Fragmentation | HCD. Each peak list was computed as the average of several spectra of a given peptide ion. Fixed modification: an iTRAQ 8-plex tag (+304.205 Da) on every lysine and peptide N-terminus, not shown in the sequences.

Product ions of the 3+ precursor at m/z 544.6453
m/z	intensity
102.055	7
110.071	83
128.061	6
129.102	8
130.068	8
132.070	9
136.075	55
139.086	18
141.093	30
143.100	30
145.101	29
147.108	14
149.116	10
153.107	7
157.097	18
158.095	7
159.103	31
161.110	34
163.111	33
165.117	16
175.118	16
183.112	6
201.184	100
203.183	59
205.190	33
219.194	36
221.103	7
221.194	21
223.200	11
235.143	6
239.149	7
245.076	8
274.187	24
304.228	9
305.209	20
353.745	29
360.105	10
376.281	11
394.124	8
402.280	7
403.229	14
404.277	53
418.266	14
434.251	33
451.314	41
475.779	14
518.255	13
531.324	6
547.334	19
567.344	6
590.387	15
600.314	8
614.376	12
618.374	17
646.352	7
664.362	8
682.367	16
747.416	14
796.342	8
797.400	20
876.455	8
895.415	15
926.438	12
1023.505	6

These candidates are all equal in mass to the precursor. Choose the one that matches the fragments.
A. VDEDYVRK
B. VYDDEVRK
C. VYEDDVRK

B, namely VYDDEVRK.

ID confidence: near certain, 99%
What each peak is:
ion	m/z
E immonium	102.055
Y immonium	136.075
tag ion	305.209
y3^2+	353.745
internal DDE	360.105
a1	376.281
internal YDD	394.124
b1	404.277
y4^2+	418.266
y1	451.314
y5^2+	475.779
b2	567.344
y2-NH3	590.387
b3-H2O	664.362
b3	682.367
b4	797.400
b5	926.438